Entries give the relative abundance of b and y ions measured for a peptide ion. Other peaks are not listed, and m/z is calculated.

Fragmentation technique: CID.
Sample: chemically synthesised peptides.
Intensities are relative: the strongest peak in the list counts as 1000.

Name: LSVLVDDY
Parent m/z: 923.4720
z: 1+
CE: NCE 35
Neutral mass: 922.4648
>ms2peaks
mz 742.398 intens 1000 b7
mz 512.344 intens 670 b5
mz 624.288 intens 410 y5
mz 627.371 intens 370 b6
mz 413.276 intens 320 b4
mz 723.356 intens 260 y6
mz 511.203 intens 220 y4
mz 300.192 intens 170 b3
mz 412.135 intens 70 y3
mz 297.108 intens 40 y2
mz 810.388 intens 20 y7
$$$$

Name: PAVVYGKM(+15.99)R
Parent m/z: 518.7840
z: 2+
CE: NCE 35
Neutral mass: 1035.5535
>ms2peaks
mz 670.334 intens 1000 y5
mz 434.739 intens 868 y7++
mz 769.403 intens 662 y6
mz 507.271 intens 632 y4
mz 470.258 intens 574 y8++
mz 268.166 intens 441 b3
mz 367.234 intens 338 b4
mz 868.471 intens 265 y7
mz 169.097 intens 250 b2
mz 175.119 intens 147 y1
mz 431.728 intens 132 b8++
mz 530.297 intens 118 b5
mz 450.249 intens 103 y3
mz 862.449 intens 103 b8
mz 715.414 intens 88 b7
mz 322.154 intens 74 y2
mz 335.671 intens 74 y5++
mz 385.205 intens 74 y6++
mz 587.319 intens 44 b6
mz 939.508 intens 29 y8
mz 358.211 intens 15 b7++
$$$$

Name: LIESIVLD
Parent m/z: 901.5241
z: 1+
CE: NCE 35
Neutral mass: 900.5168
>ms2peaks
mz 655.403 intens 1000 b6
mz 768.487 intens 890 b7
mz 556.334 intens 270 b5
mz 443.250 intens 70 b4
mz 356.218 intens 40 b3
mz 675.356 intens 40 y6
mz 788.440 intens 40 y7
mz 546.313 intens 30 y5
$$$$

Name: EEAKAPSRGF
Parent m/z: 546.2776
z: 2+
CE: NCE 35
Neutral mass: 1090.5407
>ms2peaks
mz 563.294 intens 1000 y5
mz 634.331 intens 775 y6
mz 417.235 intens 625 y8++
mz 529.262 intens 200 b5
mz 463.738 intens 100 b9++
mz 481.756 intens 100 y9++
mz 762.426 intens 100 y7
mz 381.716 intens 75 y7++
mz 458.225 intens 75 b4
mz 833.463 intens 75 y8
mz 330.130 intens 50 b3
mz 435.227 intens 50 b8++
mz 259.092 intens 25 b2
$$$$

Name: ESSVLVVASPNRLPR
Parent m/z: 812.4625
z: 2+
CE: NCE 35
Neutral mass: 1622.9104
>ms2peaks
mz 747.941 intens 1000 y14++
mz 385.256 intens 230 y3
mz 1009.590 intens 210 y9
mz 910.522 intens 180 y8
mz 1352.753 intens 150 b13
mz 839.485 intens 130 y7
mz 752.453 intens 120 y6
mz 1239.669 intens 120 b12
mz 611.375 intens 110 y11++
mz 1108.659 intens 100 y10
mz 1449.806 intens 90 b14
mz 554.833 intens 80 y10++
mz 704.425 intens 80 y13++
mz 272.172 intens 70 y2
mz 1221.743 intens 70 y11
mz 505.299 intens 60 y9++
mz 516.266 intens 60 b5
mz 660.909 intens 60 y12++
mz 455.764 intens 50 y8++
mz 615.335 intens 50 b6
mz 785.440 intens 40 b8
mz 403.182 intens 30 b4
mz 541.357 intens 30 y4
mz 420.246 intens 20 y7++
mz 714.403 intens 20 b7
mz 304.114 intens 10 b3
mz 620.338 intens 10 b12++
$$$$

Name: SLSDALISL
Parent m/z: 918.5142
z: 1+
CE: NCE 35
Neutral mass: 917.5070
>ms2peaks
mz 700.388 intens 1000 b7
mz 787.420 intens 530 b8
mz 587.304 intens 440 b6
mz 718.398 intens 40 y7
mz 403.182 intens 30 b4
mz 445.302 intens 30 y4
mz 474.219 intens 30 b5
mz 631.366 intens 30 y6
mz 516.339 intens 20 y5
$$$$

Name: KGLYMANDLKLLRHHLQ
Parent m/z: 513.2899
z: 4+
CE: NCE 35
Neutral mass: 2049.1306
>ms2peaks
mz 641.352 intens 1000 y16+++
mz 635.361 intens 740 b16+++
mz 386.580 intens 390 y9+++
mz 597.666 intens 290 b15+++
mz 729.420 intens 290 y12++
mz 693.902 intens 260 y11++
mz 584.651 intens 240 y14+++
mz 876.472 intens 210 y14++
mz 636.880 intens 200 y10++
mz 794.941 intens 190 y13++
mz 579.367 intens 150 y9++
mz 593.312 intens 130 b5
mz 522.825 intens 120 y8++
mz 893.419 intens 120 b8
mz 462.937 intens 110 y11+++
mz 462.271 intens 100 b4
mz 458.777 intens 80 y7++
mz 486.616 intens 80 y12+++
mz 551.980 intens 70 b14+++
mz 664.349 intens 70 b6
mz 260.160 intens 50 y2
mz 506.294 intens 50 b13+++
mz 622.345 intens 50 y15+++
mz 803.464 intens 50 y6
mz 503.755 intens 40 b9++
mz 534.278 intens 40 y4
mz 397.219 intens 30 y3
mz 424.923 intens 30 y10+++
mz 447.213 intens 30 b8++
mz 530.296 intens 30 y13+++
mz 147.076 intens 20 y1
mz 624.344 intens 20 b11++
mz 690.379 intens 20 y5
mz 348.886 intens 10 y8+++
mz 454.260 intens 10 b12+++
mz 778.392 intens 10 b7
mz 1006.503 intens 10 b9
$$$$